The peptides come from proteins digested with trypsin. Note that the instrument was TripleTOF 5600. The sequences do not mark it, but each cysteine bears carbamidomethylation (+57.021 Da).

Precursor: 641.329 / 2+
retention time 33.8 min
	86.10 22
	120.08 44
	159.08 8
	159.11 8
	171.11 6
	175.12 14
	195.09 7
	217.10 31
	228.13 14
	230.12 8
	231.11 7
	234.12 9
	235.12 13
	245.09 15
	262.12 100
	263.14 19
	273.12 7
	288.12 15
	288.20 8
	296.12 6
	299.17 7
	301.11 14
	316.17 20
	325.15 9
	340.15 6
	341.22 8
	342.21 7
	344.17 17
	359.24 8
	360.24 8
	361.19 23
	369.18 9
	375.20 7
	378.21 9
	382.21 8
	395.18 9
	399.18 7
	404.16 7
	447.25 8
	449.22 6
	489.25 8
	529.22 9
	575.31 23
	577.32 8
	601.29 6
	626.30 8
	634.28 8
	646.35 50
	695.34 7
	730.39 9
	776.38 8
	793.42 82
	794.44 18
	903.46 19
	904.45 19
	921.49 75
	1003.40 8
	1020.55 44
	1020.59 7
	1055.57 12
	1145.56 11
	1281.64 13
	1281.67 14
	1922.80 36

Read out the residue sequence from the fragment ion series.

The precursor is at m/z 641.329, its charge is 2+, and its neutral mass is 1280.643 Da.

y series | from C-terminus | start H2O + H+ (19.018):
y1 175.12: +156.10 = R
y2 288.20: +113.08 = L/I
y3 359.24: +71.04 = A
y5 575.31: +216.07 = a gap, perhaps D + T, or E + S
y6 646.35: +71.04 = A
y7 793.42: +147.07 = F
y8 921.49: +128.07 = Q
y9 1020.55: +99.06 = V
How far from the last y ion to MH+? 261.10 = a gap, perhaps F + N

The b series goes from the N-terminus, and its starting value is a proton (1.007):
b2 262.12: +261.11 = a gap, perhaps F + N
b3 361.19: +99.07 = V
b4 489.25: +128.06 = Q

What the steps support is (261.11 Da)VQFA(216.07 Da)ALR; they leave the rest open. Read L as L or I.

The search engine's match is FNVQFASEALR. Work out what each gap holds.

261.11 = FN (calculated 261.111)
216.07 = SE (calculated 216.075)
Calculated mass 1280.651 Da; observed 1280.643 Da.

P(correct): 99%
Peak assignments: 86.10 (Imm-L/I), 120.08 (Imm-F), 175.12 (y1), 228.13 (internal-VQ), 234.12 (a2), 245.09 (b2-NH3), 262.12 (b2), 288.20 (y2), 342.21 (y3-NH3), 344.17 (b3-NH3), 359.24 (y3), 361.19 (b3), 489.25 (b4), 575.31 (y5), 646.35 (y6), 776.38 (b7-H2O), 793.42 (y7), 903.46 (y8-H2O), 904.45 (y8-NH3), 921.49 (y8), 1020.55 (y9), 1281.67 (prec)